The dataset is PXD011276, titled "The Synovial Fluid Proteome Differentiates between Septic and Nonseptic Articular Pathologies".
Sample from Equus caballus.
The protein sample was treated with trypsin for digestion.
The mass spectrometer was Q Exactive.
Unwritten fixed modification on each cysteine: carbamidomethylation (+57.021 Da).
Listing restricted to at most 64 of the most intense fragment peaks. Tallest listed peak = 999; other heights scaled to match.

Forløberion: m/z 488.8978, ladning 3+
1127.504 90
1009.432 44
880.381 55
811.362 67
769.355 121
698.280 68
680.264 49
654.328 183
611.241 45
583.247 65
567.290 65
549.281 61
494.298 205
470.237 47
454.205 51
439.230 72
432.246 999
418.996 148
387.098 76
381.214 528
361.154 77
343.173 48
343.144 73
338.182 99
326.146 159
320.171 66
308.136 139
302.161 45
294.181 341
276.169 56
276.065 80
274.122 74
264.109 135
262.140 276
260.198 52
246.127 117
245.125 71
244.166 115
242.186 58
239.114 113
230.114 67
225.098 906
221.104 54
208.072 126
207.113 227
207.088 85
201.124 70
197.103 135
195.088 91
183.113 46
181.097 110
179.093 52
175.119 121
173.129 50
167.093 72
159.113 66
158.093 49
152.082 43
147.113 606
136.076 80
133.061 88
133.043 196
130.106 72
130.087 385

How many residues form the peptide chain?
12 residues in total.

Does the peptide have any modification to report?
No modifications to list.

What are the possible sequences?
ISHTQEDCLSFK
ID confidence: 99%
Other possibilities: none

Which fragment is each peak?
- 130.087: y1-NH3
- 133.043: imm C(cam)
- 147.113: y1
- 173.129: a2
- 183.113: b2-H2O
- 201.124: b2
- 276.169: y2-H2O
- 294.181: y2
- 308.136: internal-SHT-H2O
- 320.171: b3-H2O
- 326.146: internal-SHT
- 338.182: b3
- 343.144: internal-CLS-H2O
- 361.154: internal-CLS
- 381.214: y3
- 439.230: b4
- 454.205: internal-SHTQ
- 494.298: y4
- 549.281: b5-H2O
- 567.290: b5
- 654.328: y5
- 769.355: y6
- 811.362: b7
- 880.381: y7-H2O
- 1009.432: y8-NH3
- 1127.504: y9

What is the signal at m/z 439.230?
Assignment for m/z 439.230: b4, i.e. the first 4 residues (ISHT), charge 1+.